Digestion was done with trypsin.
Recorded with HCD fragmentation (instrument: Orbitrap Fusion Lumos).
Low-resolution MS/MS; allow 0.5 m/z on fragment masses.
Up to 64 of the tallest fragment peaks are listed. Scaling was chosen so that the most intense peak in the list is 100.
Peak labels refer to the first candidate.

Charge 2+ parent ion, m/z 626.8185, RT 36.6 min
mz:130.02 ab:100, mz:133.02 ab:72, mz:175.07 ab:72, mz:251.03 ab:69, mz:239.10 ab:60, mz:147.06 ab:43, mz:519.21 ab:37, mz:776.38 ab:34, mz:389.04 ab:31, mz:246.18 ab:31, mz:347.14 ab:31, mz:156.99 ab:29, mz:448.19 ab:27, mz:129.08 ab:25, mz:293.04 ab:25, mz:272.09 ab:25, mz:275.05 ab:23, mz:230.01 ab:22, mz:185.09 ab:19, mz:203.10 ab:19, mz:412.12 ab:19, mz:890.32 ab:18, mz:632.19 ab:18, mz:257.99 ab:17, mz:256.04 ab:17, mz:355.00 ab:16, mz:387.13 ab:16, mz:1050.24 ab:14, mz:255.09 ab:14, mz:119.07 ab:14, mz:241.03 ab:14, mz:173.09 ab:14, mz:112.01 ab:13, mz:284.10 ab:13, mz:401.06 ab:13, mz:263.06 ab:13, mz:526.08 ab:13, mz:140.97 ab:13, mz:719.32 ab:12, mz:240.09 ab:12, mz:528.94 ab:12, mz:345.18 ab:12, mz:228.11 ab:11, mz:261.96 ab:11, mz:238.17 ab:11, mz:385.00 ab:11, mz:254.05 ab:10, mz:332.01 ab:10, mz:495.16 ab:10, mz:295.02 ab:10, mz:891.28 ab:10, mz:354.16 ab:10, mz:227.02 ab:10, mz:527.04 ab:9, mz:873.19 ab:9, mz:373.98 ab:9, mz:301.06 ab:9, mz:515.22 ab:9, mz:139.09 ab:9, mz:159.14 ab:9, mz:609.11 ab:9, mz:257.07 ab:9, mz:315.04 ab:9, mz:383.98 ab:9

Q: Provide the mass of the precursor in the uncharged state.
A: 1251.622 Da, the result of (m/z minus 1.00728) times 2.

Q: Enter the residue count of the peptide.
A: The peptide is 12 residues long.

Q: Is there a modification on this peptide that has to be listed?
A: Yes (carbamidomethylation on C3).

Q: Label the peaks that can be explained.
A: y1-H2O at 129.08 | y1-NH3 at 130.02 | y1 at 147.06 | a2 at 175.07 | b2-H2O at 185.09 | b2 at 203.10 | y2-H2O at 228.11 | y2 at 246.18 | y3 at 347.14 | y8++ at 389.04 | y4 at 448.19 | y5 at 519.21 | y6 at 632.19 | y7 at 719.32 | y8 at 776.38 | y9 at 890.32 | y9 isotope at 891.28

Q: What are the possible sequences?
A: TTC[+57.0215]NGSLATTVK
Match confidence: 99%

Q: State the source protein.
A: Leucine aminopeptidase-related protein (VC_A0812, Q9KLD4, Vibrio cholerae), residues 211 to 222.